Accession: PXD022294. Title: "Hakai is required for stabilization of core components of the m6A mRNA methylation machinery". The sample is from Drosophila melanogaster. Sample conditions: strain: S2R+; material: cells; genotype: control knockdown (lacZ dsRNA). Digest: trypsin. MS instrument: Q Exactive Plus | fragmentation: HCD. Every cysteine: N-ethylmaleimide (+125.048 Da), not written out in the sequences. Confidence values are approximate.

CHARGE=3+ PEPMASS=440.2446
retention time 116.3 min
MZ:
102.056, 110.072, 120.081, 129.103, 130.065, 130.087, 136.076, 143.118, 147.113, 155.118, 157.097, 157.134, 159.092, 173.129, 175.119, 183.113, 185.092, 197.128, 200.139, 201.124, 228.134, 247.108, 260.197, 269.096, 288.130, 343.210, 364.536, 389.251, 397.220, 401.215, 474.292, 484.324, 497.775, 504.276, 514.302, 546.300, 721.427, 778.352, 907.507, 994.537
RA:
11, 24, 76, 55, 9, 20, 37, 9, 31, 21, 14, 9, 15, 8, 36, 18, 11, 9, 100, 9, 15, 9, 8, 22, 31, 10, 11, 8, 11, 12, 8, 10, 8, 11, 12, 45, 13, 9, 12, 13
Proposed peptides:
#1 NLPSWSIM(+15.99)VKK 0.99
Calculated mass: 1317.7115 Da
Precursor mass error: +0.4 ppm
Matched intensity: 44%
Bond coverage: 5 of 10
From protein: V-type proton ATPase subunit a (Vha100-2, Q9VE75)
Measured neutral mass: 1317.712 Da
Peak labels: y(1) (147.113), y(6) (721.427), y(7) (907.507), y(8) (994.537), y(8)++ (497.775), y(9)++ (546.300), y(9)+++ (364.536), b(2) (228.134), y(1)-H2O (129.103), y(1)-NH3 (130.087), y(9)-CH4SO++ (514.302), a(2) (200.139), imm(W) (159.092)